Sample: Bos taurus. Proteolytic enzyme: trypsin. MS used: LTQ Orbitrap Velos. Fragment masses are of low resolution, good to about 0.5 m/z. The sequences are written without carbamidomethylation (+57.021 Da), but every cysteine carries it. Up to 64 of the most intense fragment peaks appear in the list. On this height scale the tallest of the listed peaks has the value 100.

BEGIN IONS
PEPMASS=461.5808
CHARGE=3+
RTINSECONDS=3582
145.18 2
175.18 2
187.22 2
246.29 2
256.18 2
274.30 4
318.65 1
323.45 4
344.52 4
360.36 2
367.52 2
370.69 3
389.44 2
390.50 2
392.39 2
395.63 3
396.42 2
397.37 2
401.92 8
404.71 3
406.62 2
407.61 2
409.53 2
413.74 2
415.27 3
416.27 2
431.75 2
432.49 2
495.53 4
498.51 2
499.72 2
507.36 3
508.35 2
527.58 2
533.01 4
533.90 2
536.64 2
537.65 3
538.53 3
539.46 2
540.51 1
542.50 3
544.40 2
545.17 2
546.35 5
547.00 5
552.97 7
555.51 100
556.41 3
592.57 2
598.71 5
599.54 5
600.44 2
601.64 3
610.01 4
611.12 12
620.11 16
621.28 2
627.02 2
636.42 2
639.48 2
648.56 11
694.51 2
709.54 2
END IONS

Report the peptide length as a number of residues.
Its length is 12 residues.

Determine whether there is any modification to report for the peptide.
None.

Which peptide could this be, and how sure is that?
SGEPQTFTLKFK
Probability: 0.99

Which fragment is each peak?
mz,ion
145.18,b(2)
274.30,b(3)
555.51,y(9)^2
611.12,y(10)-18^2
620.11,y(10)^2
648.56,y(11)^2

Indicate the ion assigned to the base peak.
The peak at m/z 555.51 comes from y(9)^2, that is, the last 9 residues (PQTFTLKFK), charge 2+.

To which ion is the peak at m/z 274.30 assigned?
The ion b(3) accounts for m/z 274.30: the first 3 residues (SGE), charge 1+.

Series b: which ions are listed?
b2 and b3.